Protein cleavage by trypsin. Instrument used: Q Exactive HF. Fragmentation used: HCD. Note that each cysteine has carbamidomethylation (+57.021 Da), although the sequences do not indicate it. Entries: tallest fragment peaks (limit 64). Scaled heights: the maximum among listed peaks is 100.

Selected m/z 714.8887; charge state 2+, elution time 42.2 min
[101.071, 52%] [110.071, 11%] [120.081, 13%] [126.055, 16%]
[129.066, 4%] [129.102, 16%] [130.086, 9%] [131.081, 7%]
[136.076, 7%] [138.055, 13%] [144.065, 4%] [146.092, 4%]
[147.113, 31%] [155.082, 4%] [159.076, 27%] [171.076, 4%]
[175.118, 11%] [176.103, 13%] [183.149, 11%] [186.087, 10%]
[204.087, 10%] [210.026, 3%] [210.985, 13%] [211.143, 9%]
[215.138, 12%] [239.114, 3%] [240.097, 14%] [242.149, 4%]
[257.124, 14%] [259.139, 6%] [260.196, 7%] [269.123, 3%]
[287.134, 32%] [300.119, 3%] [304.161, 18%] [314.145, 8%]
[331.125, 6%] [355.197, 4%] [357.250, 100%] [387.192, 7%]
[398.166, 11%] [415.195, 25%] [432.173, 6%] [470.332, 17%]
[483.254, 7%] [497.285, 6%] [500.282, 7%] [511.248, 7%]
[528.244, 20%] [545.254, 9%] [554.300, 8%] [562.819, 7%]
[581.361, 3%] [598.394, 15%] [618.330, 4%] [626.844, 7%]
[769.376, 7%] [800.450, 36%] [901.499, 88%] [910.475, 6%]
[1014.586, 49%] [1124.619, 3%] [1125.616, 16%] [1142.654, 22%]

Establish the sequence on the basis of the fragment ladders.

The neutral mass is 1427.763 Da for the 2+ precursor at m/z 714.8887.

Series: y; read from: C-terminus; start: water plus a proton (19.018):
y1 147.113: +128.095 = K
y2 260.196: +113.083 = L/I
y3 357.250: +97.054 = P
y4 470.332: +113.082 = L/I
y5 598.394: +128.062 = Q
y7 800.450: +202.056 = possibly D + S (order not shown)
y8 901.499: +101.049 = T
y9 1014.586: +113.087 = L/I
y10 1142.654: +128.068 = Q
What is left from the last y ion to MH+: 286.12 = an unassigned stretch

Stepping through the b ions from the N-terminus, beginning from a proton (1.007):
b2 159.076: +158.069 = possibly A + S, or G + T (order not shown)
b3 287.134: +128.058 = Q
b4 415.195: +128.061 = Q

Combined: <158.069>QQLT<202.056>QLPLK. These steps give only the mass of each gap. Each L may be isoleucine.

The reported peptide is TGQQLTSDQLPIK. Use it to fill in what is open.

158.069 Da is TG, whose residues add up to 158.069.
202.056 Da is SD, whose residues add up to 202.059.
The whole peptide comes to 1427.762 Da, against 1427.763 measured.

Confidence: 0.99
Labelled peaks:
101.071  Imm-Q
129.102  y1-H2O+
130.086  y1-NH3+
131.081  a2+
147.113  y1+
159.076  b2+
183.149  int LP-CO
186.087  int GQ
211.143  int LP
215.138  int LT
242.149  int QL
257.124  int QQ
259.139  a3+
260.196  y2+
269.123  b3-H2O+
287.134  b3+
314.145  int GQQ
331.125  int SDQ
357.250  y3+
398.166  b4-NH3+
415.195  b4+
432.173  int TSDQ
470.332  y4+
511.248  b5-NH3+
562.819  y10-H2O++
581.361  y5-NH3+
598.394  y5+
626.844  y11-H2O++
800.450  y7+
901.499  y8+
1014.586  y9+
1124.619  y10-H2O+
1125.616  y10-NH3+
1142.654  y10+